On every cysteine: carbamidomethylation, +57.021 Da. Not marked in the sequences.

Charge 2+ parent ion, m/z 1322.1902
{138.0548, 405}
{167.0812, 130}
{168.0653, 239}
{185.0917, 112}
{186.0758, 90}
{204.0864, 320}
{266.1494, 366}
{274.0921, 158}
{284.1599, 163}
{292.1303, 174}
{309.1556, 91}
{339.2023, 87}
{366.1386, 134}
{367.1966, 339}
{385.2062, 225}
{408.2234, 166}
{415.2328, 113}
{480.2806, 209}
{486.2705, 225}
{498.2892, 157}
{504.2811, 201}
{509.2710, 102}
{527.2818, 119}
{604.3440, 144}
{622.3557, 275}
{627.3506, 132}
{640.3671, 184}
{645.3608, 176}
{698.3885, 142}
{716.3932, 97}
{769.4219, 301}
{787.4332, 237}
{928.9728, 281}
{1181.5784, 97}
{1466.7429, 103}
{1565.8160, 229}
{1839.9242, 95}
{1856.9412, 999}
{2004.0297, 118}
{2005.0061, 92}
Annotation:
- 292.13: y2 +CL
- 504.28: y4 +LV
- 1856.94: y17
- 928.97: y17 2+
- 2004.03: y18 +F
- 527.28: b6
- 640.37: b7 +L
- 787.43: b8 +F
- 1839.92: b18
- 486.27: y4-H2O
- 309.16: b4-H2O
- 408.22: b5-H2O
- 509.27: b6-H2O
- 622.36: b7-H2O
- 769.42: b8-H2O
- 167.08: int. PS-H2O
- 185.09: int. PS
- 266.15: int. PSV-H2O
- 284.16: int. PSV
- 385.21: int. PSVT
- 415.23: int. NKAT
- 498.29: int. PSVTL
- 645.36: int. PSVTLF
Possible sequences:
  AAPSVTLFPPSSEELQANKATLVCL | probable
Intensity explained: 62%
Bonds covered: 6 of 24
Order taken from the database: A1-T6, P9-N18, K19-T21, L22-V23, C24-L25

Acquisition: Organism: Homo sapiens. Experimental condition: material: urine; clinical group: healthy; extract: protein fraction (ultrafiltration retentate, digested); fraction: fraction 3-5; method: LC-MS/MS, Q Exactive. Tandem mass spectra were obtained by HCD.